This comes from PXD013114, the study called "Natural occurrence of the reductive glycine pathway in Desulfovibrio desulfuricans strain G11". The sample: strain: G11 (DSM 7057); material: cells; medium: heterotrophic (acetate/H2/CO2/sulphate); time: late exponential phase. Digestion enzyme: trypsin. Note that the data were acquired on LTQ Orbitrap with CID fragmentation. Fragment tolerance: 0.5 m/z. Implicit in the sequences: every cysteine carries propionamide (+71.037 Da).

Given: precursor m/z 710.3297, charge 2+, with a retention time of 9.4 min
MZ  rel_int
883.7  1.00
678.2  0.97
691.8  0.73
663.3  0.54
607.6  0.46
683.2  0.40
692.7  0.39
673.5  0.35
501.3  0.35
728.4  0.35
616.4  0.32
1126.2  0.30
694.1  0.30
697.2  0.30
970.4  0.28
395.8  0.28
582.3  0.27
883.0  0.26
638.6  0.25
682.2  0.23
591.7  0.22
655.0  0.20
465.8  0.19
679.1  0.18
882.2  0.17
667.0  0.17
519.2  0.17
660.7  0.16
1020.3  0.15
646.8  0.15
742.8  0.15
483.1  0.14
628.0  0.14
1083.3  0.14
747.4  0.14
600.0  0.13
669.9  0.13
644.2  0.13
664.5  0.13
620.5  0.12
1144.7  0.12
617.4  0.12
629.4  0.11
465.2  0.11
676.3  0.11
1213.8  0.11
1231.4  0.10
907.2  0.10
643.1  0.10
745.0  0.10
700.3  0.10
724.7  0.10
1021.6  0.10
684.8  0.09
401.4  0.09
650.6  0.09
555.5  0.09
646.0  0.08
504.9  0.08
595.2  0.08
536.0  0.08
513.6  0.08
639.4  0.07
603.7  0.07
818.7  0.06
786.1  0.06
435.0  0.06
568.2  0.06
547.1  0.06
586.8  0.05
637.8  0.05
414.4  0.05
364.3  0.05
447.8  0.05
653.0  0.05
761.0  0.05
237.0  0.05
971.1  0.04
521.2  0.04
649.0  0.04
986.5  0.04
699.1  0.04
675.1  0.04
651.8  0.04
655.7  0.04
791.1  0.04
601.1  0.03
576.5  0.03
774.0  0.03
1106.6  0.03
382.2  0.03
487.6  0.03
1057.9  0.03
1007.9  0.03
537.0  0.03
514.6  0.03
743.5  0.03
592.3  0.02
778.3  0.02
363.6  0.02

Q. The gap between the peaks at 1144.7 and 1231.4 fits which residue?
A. Subtraction gives 86.7, which matches the residue mass of serine (S) (87.0).

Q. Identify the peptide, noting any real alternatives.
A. TSSSSSPSADTPAPK
Confidence: confident, 98%

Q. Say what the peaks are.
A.
y_6 628.0
y_9 +PSA 883.7
y_10 +S 970.4
y_12 +SS 1144.7
y_13 +S 1231.4
y_13²⁺ 616.4
b_10 907.2
b_6-H2O 519.2

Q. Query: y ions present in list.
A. y6, y9, y10, y12 and y13.

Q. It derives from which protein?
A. Ribonuclease G (Defa_17440, A0ABQ0E9L2), residues 59 to 73.

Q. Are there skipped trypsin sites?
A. It has none.